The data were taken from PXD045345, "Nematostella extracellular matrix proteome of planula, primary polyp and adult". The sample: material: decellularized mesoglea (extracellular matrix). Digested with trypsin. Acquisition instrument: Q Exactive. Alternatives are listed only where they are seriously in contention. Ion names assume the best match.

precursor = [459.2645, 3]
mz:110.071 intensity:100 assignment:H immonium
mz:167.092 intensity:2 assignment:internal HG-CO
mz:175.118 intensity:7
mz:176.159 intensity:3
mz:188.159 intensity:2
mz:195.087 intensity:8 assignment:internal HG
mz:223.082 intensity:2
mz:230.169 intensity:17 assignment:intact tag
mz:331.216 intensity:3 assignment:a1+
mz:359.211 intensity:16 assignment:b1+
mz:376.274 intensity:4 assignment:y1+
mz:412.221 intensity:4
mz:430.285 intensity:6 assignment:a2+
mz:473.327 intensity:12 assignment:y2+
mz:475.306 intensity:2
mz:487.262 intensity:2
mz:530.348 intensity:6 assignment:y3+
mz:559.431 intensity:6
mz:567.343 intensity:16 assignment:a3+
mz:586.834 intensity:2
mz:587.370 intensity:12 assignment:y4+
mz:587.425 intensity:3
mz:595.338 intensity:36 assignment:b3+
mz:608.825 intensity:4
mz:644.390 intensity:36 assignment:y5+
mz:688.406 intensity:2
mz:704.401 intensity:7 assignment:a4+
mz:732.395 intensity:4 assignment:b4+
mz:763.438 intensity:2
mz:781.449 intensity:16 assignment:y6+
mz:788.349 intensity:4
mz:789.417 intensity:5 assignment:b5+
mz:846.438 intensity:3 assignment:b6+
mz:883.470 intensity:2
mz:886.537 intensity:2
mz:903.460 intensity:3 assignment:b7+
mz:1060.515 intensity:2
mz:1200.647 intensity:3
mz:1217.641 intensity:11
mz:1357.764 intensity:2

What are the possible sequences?
[TMT6plex]-EVHHGGGPK[TMT6plex]
Confidence: very strong, 99%

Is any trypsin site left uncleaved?
The peptide contains none.

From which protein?
Lissencephaly-1 homolog (v1g242515, A7S338), residues 76 to 84.

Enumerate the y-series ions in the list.
y1, y2, y3, y4, y5 and y6.

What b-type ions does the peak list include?
b1, b3, b4, b5, b6 and b7.